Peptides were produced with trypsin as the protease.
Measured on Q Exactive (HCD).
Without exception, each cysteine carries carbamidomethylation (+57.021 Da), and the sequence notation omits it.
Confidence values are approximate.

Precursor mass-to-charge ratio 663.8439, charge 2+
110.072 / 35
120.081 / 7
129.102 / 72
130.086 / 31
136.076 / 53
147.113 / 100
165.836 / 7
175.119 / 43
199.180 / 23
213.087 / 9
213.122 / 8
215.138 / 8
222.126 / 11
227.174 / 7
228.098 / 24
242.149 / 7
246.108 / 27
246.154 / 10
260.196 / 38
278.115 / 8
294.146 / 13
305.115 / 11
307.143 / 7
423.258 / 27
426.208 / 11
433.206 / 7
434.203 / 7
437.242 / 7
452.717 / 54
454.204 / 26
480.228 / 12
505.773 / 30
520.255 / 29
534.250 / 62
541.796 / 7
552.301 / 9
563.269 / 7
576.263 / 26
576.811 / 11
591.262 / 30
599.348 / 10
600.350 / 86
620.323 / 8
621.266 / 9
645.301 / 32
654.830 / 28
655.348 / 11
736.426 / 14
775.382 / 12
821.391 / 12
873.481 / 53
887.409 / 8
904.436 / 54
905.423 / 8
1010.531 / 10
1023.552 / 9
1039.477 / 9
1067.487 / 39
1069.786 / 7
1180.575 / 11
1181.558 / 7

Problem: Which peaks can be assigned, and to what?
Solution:
147.113  y1
260.196  y2
423.258  y3
552.301  y4
736.426  y6
873.481  y7
437.242  y7(2+)
1010.531  y8
505.773  y8(2+)
576.811  y10(2+)
620.323  y11(2+)
246.108  b3
454.204  b5
591.262  b6
775.382  b8
904.436  b9
452.717  b9(2+)
1067.487  b10
534.250  b10(2+)
1180.575  b11
129.102  y1-H2O
130.086  y1-NH3
228.098  b3-H2O
426.208  a5
563.269  a6
654.830  precursor-H2O(2+)
110.072  immonium H
136.076  immonium Y

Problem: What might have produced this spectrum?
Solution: SSAAHHALEYLK
Match confidence: firm

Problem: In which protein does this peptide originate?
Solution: DRBM domain-containing protein (PSYICH_LOCUS886, A0A9P0G787), residues 369 to 380.